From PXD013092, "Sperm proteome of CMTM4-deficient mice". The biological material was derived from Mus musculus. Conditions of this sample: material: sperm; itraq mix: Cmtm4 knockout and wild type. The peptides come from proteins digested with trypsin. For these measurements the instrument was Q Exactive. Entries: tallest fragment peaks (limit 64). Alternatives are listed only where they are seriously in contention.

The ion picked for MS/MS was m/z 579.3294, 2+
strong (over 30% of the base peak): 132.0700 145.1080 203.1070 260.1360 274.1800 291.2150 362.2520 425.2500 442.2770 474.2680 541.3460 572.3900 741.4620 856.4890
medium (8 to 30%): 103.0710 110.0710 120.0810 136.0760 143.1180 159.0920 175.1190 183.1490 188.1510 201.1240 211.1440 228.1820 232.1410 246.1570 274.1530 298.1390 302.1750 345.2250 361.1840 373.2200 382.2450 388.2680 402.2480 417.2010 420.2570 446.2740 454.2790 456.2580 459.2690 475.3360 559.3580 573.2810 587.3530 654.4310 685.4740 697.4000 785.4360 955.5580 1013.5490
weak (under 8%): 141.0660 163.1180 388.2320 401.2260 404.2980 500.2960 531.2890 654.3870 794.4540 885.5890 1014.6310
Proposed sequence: [iTRAQ4plex]-DIMSIYK[iTRAQ4plex] [98%]
PTMs: an iTRAQ 4-plex tag on the N-terminus and an iTRAQ 4-plex tag on K7
Calculated monoisotopic mass: 1156.6406 Da
Error: +3.2 ppm
Cleavages seen: 4 of 6
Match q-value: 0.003
Source protein: Ubiquitin-conjugating enzyme E2 Z (Ube2z, Q3UE37)
Position in protein: 109-115
Organism: Mus musculus
Measured neutral mass: 1156.644 Da
Stretches of unproven order: M3-I5
Ion assignments: 136.08: immonium Y; 145.11: whole tag; 232.14: a1; 260.14: b1; 291.22: y1; 345.23: a2; 373.22: b2; 454.28: y2; 573.28: b4-H2O; 785.44: y5